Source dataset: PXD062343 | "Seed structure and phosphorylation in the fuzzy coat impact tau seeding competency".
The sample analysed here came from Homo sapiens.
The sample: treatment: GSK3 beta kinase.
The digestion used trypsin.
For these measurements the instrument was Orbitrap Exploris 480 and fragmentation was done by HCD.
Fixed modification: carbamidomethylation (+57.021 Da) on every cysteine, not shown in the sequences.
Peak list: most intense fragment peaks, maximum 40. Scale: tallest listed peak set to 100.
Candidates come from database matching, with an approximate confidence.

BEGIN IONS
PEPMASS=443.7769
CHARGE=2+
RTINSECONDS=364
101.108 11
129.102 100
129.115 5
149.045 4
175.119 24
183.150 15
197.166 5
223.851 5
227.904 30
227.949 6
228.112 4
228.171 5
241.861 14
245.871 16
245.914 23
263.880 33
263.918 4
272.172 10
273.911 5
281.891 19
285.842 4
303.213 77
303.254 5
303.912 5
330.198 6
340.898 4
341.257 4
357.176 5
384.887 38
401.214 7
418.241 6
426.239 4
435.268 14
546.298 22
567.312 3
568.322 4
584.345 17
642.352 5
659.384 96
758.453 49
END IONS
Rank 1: KVLQDKR (very high, 99%)
Modified residues: none | Monoisotopic mass: 885.5396 Da | Share of listed intensity explained: 50% | Backbone bonds with an ion: 6 of 6 | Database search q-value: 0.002 | Residues the ladder does not order: none
Fragment matches: 101.11 is a1 | 129.12 is immonium R | 175.12 is y1 | 228.17 is b2 | 303.21 is y2 | 330.20 is y5^2+ | 341.26 is b3 | 357.18 is internal LQD | 401.21 is y3-NH3 | 418.24 is y3 | 435.27 is p-NH3^2+ | 546.30 is y4 | 567.31 is b5-NH3 | 584.35 is b5 | 642.35 is y5-NH3 | 659.38 is y5 | 758.45 is y6